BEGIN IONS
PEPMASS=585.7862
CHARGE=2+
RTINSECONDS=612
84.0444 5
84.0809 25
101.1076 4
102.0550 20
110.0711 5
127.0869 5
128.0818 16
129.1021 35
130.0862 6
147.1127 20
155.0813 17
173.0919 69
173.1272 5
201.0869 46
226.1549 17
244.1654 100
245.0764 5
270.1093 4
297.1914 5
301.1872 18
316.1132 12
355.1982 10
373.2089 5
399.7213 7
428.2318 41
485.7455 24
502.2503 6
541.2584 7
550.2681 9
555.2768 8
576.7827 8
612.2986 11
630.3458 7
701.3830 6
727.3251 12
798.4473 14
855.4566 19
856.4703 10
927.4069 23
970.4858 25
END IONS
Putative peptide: AEDGPAKEEPK
Certainty: almost certain, 99%
Precursor error: +1.2 ppm | Explained intensity: 87% | Backbone bonds with an ion: 10 of 10 | From protein: Neuromodulin (Gap43, P06837) | Species: Mus musculus | Precursor neutral mass: 1169.558 Da | Residues whose order the peaks leave open: none
Annotated peaks:
- y1, 147.1127
- y2, 244.1654
- y3, 373.2089
- y4, 502.2503
- y5, 630.3458
- y6, 701.3830
- y7++, 399.7213
- y8, 855.4566
- y8++, 428.2318
- y9, 970.4858
- y9++, 485.7455
- y10++, 550.2681
- b2, 201.0869
- b3, 316.1132
- b9, 927.4069
- y1-H2O, 129.1021
- y1-NH3, 130.0862
- y2-H2O, 226.1549
- y3-H2O, 355.1982
- y10-H2O++, 541.2584
- a2, 173.0919
- precursor-H2O++, 576.7827
- int GP-CO, 127.0869
- int GP, 155.0813
- int ED, 245.0764
- int DGP, 270.1093
- int PAK, 297.1914
- int PAKEE, 555.2768
- imm E-H2O, 84.0444
- imm K-NH3, 84.0809
- imm K, 101.1076
- imm E, 102.0550

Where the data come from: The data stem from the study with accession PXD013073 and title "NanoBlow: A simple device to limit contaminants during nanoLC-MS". organism=Mus musculus. Sample details: material: brain tryptic digest; dose: 500 ng peptide injected. The protein sample was treated with trypsin for digestion. MS/MS on Q Exactive, fragmentation by HCD.